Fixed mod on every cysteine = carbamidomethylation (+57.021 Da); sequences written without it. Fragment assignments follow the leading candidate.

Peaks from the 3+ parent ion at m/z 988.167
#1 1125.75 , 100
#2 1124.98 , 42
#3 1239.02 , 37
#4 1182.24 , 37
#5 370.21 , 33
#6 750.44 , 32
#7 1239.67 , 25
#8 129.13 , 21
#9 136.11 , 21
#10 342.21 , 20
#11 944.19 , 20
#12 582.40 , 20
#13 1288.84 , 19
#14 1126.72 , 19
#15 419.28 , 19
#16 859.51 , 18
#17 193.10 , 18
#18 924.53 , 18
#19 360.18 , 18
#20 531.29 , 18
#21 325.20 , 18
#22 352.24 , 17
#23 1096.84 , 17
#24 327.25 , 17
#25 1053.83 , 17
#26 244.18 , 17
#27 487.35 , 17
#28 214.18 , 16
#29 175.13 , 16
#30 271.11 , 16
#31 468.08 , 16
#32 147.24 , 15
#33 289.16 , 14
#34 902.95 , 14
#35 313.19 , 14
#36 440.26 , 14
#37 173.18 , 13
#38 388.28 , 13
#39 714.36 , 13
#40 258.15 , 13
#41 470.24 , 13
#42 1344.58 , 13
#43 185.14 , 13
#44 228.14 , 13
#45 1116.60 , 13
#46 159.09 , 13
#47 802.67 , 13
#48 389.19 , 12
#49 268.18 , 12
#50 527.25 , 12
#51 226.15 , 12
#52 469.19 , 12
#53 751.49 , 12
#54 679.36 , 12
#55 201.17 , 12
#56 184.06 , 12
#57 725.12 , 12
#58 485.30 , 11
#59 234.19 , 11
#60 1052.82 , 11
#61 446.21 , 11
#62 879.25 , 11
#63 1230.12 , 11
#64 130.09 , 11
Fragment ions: y1-H2O = 129.13, immonium Y = 136.11, y1 = 147.24, b3-H2O = 184.06, y2 = 234.19, b4-H2O = 271.11, b4 = 289.16, y6^2+ = 327.25, b5-H2O = 370.21, b5 = 388.28, y4 = 419.28, b6 = 487.35, y5 = 582.40, b8 = 714.36, y7 = 750.44, y7 isotope = 751.49, y14^2+ = 802.67, y17^2+ = 944.19, y20^2+ = 1096.84, y21^2+ = 1124.98, y23^2+ = 1239.02
Best candidate: GSGSVVNIGSMSGIIVNRPQMQPAYNASK - 0.98
Backbone bonds with an ion: 13 of 28
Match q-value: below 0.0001
Protein match: Sorbitol utilization protein SOU2 (MSMEG_3604, A0QYB9)
Precursor neutral mass: 2961.479 Da
Stretches of unproven order: G1-S4, N7-I8, S10-S12, G13-I15, V16-Q22, N26-A27

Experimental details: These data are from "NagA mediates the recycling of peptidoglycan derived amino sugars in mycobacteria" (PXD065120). The sample originates from Mycolicibacterium smegmatis. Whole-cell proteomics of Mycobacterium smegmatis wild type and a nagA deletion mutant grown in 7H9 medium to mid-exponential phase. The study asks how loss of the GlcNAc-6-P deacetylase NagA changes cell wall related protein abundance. Sample details: material: whole cells; medium: Middlebrook 7H9; time: mid-exponential phase (OD600 0.8); genotype: nagA deletion mutant. The proteins had been digested by trypsin. The peptides were measured on Orbitrap Fusion. Fragment masses are of low resolution, good to about 0.5 m/z.